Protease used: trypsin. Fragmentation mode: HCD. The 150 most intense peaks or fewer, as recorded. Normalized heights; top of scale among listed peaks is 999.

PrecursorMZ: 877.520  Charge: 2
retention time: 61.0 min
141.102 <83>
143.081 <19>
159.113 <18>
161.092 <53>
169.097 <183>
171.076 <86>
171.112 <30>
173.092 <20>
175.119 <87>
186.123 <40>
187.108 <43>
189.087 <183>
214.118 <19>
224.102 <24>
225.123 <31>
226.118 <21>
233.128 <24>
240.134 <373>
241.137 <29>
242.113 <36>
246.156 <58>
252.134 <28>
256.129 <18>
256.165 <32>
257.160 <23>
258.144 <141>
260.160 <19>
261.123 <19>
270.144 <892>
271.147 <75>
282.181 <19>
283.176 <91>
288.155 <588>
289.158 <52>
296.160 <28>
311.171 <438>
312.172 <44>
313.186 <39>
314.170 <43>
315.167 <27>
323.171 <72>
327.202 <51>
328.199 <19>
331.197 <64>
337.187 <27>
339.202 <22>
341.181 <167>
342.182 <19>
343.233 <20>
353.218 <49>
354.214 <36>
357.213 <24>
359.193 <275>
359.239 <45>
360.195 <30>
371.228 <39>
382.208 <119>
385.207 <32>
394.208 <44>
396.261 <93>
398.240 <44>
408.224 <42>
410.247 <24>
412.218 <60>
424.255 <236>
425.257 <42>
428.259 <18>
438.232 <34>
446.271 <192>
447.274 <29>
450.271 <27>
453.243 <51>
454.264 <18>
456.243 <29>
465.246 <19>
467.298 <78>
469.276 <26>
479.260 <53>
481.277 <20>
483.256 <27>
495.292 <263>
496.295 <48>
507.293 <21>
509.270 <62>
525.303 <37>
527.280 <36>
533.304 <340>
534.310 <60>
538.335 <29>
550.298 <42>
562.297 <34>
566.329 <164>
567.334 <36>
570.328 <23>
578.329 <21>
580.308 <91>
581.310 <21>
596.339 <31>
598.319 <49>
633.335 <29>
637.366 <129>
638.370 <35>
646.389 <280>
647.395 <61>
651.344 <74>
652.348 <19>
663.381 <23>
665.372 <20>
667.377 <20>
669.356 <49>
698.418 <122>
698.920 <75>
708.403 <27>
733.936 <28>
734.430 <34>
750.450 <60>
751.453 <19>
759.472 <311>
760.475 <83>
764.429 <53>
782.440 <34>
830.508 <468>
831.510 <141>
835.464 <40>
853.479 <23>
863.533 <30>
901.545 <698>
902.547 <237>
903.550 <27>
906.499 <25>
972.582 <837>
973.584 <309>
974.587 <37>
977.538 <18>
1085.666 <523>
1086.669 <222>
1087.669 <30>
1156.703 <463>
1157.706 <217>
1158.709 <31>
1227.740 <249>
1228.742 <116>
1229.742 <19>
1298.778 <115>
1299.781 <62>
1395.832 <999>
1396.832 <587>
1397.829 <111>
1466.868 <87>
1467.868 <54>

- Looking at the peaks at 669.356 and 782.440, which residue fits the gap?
  Observed 113.084, residue mass 113.084, matched to leucine or isoleucine (L/I).

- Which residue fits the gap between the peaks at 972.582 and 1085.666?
  Observed 113.084, residue mass 113.084, matched to leucine or isoleucine (L/I).

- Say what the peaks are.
  y1 (175.119), y2 (246.156), y3 (359.239), y4 (446.271), y5 (533.304), y6 (646.389), y7 (759.472), y8 (830.508), y9 (901.545), y10 (972.582), y11 (1085.666), y12 (1156.703), y13 (1227.740), y14 (1298.778), y15 (1395.832), y15^2 (698.418), y16 (1466.868), y16^2 (733.936), b2 (189.087), b3 (288.155), b4 (359.193), b5 (456.243), b6 (527.280), b7 (598.319), b8 (669.356), b9 (782.440), b10 (853.479), y4-H2O (428.259), b2-H2O (171.076), b3-H2O (270.144), b4-H2O (341.181), b5-H2O (438.232), b6-H2O (509.270), b7-H2O (580.308), b8-H2O (651.344), b9-H2O (764.429), b10-H2O (835.464), b11-H2O (906.499), b12-H2O (977.538), a2 (161.092), a3 (260.160), a4 (331.197), internal AP-CO (141.102), internal AA (143.081), internal SV-CO (159.113), internal AP (169.097), internal VA (171.112), internal SV (187.108), internal AAA (214.118), internal APA (240.134), internal AAL (256.165), internal SVA (258.144), internal APAA (311.171), internal AAAL (327.202), internal VAPA (339.202), internal PAAAL (424.255), internal PAAALA (495.292), internal APA 13C (241.137), b3-H2O 13C (271.147), b3 13C (289.158), internal APAA 13C (312.172), b4-H2O 13C (342.182), b4 13C (360.195), internal PAAAL 13C (425.257), y4 13C (447.274), internal PAAALA 13C (496.295), y5 13C (534.310), b7-H2O 13C (581.310), y6 13C (647.395), b8-H2O 13C (652.348), y15^2 13C (698.920), y7 13C (760.475), y8 13C (831.510), y9 13C (902.547), y9 13C2 (903.550), y10 13C (973.584), y10 13C2 (974.587), y11 13C (1086.669), y11 13C2 (1087.669), y12 13C (1157.706), y12 13C2 (1158.709), y13 13C (1228.742), y13 13C2 (1229.742), y14 13C (1299.781), y15 13C (1396.832), y15 13C2 (1397.829), y16 13C (1467.868)

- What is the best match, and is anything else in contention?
  TSVAPAAALAAALLSSLAR 90%